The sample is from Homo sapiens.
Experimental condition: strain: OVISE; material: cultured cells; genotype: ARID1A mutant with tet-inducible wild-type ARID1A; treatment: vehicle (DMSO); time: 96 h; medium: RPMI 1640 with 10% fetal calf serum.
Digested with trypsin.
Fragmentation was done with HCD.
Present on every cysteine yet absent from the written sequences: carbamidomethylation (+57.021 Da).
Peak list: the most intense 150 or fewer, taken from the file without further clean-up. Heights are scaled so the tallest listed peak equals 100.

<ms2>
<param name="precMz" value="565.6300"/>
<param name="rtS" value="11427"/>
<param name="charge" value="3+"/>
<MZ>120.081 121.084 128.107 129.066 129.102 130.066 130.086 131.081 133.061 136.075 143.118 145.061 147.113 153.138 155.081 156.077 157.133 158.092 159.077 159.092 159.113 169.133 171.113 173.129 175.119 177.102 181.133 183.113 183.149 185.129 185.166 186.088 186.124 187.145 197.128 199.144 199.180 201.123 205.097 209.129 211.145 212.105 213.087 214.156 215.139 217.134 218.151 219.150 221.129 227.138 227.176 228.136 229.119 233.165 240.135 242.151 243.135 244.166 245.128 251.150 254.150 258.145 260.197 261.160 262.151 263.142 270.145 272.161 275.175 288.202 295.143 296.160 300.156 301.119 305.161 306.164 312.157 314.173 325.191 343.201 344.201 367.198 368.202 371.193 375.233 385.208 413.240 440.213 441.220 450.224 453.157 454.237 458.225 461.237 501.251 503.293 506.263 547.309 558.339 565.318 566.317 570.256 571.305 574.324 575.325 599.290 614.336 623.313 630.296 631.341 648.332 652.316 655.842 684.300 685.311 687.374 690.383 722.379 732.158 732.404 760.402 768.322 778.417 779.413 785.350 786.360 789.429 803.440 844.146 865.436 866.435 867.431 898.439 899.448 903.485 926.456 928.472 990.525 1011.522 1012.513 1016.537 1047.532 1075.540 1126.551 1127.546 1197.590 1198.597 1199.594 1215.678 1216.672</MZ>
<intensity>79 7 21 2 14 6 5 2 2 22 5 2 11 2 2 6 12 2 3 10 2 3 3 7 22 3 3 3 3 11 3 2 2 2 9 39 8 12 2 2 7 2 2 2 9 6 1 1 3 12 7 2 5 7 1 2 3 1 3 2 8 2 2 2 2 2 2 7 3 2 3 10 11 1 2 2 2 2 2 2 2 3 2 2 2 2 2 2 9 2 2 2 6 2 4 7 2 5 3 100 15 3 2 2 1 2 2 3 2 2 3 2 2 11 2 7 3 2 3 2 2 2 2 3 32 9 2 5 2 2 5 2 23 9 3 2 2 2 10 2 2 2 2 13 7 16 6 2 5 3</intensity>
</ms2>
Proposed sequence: (+42.01)-ALSAIADLLTNEHER
How sure: secure
Modified residues: acetylation on the N-terminus; Molecular formula: C72H119N21O26; Backbone bonds with an ion: 12 of 14; Protein match: Catenin delta-1 (CTNND1, O60716); Taxon: Homo sapiens; Precursor neutral mass: 1693.868 Da
Ions assigned: 158.092: y1-NH3; 175.119: y1; 199.144: a2; 209.129: b2-H2O; 212.105: y3-H2O²⁺; 227.138: b2; 254.150: internal-LSA-H2O; 272.161: internal-LSA; 296.160: b3-H2O; 300.156: internal-IAD; 314.173: b3; 367.198: b4-H2O; 371.193: internal-AIAD; 385.208: b4; 413.240: internal-IADL; 441.220: y3; 458.225: internal-LTNE; 461.237: y12³⁺; 506.263: y8²⁺; 570.256: y4; 599.290: y10²⁺; 655.842: y11²⁺; 684.300: y5; 768.322: y6-NH3; 785.350: y6; 786.360: y6 M+1; 898.439: y7; 899.448: y7 M+1; 1011.522: y8; 1126.551: y9; 1127.546: y9 M+1; 1197.590: y10; 1198.597: y10 M+1; 1199.594: y10 M+2